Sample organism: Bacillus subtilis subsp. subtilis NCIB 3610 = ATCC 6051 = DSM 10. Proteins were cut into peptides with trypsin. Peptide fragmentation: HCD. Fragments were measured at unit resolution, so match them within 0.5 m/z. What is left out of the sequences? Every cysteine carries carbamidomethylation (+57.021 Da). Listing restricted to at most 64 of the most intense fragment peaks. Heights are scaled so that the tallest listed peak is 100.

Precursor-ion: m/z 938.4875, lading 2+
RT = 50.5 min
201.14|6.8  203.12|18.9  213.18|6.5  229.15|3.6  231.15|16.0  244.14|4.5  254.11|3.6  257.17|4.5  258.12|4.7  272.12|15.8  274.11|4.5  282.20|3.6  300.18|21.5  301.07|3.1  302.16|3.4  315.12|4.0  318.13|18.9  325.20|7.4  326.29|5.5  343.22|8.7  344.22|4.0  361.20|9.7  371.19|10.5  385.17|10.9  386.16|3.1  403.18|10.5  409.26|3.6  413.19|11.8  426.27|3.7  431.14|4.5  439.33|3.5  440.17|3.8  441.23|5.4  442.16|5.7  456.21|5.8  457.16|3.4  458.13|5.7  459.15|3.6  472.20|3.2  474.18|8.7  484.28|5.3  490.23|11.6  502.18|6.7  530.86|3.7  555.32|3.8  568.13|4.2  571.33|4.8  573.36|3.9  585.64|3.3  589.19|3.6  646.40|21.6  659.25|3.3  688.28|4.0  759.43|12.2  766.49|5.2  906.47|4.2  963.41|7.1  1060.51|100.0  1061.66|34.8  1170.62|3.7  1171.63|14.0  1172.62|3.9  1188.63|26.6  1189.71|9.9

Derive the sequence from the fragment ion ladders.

With a charge of 2+, the precursor at m/z 938.4875 amounts to 1874.960 Da as a neutral molecule.

Start at 19.018 (water plus a proton) and follow the y series from the C-terminus:
y2 274.11: +255.09 = perhaps R + V (order unknown)
y3 361.20: +87.09 = S
y4 490.23: +129.03 = E
y5 589.19: +98.96 = V
y6 646.40: +57.21 = G
y7 759.43: +113.03 = L/I
y8 906.47: +147.04 = F
y10 1060.51: +154.04 = perhaps G + P (order unknown)
y11 1188.63: +128.12 = K/Q
Gap from the last y ion to MH+: 687.34 = an open gap

With a proton (1.007) as the starting point, the b ladder from the N-terminus reads:
b2 231.15: +230.14 = perhaps D + D, or E + T, or M + V (order unknown)
b3 318.13: +86.98 = S
b4 431.14: +113.01 = L/I
b5 502.18: +71.04 = A
b6 573.36: +71.18 = A
b7 688.28: +114.92 = D

These steps get as far as [230.14]SLAAD(K/Q)[154.04]FLGVES[255.09], leaving the gaps open. Read L as L or I.

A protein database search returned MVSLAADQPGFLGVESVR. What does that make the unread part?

230.14: MV, 230.109 by calculation
154.04: PG, 154.074 by calculation
255.09: VR, 255.170 by calculation
Total: 1874.956 Da calculated, 1874.960 Da from the precursor.

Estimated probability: 99%
Fragment ions: 203.12 = a2, 213.18 = b2-H2O, 231.15 = b2, 257.17 = y2-NH3, 274.11 = y2, 300.18 = b3-H2O, 318.13 = b3, 343.22 = y3-H2O, 361.20 = y3, 403.18 = a4, 413.19 = b4-H2O, 431.14 = b4, 472.20 = y4-H2O, 474.18 = a5, 484.28 = b5-H2O, 490.23 = y4, 502.18 = b5, 530.86 = y10²⁺, 555.32 = b6-H2O, 571.33 = y5-H2O, 573.36 = b6, 589.19 = y5, 646.40 = y6, 688.28 = b7, 759.43 = y7, 906.47 = y8, 1060.51 = y10, 1061.66 = y10 iso1, 1170.62 = y11-H2O, 1171.63 = y11-NH3, 1172.62 = y11-NH3 iso1, 1188.63 = y11, 1189.71 = y11 iso1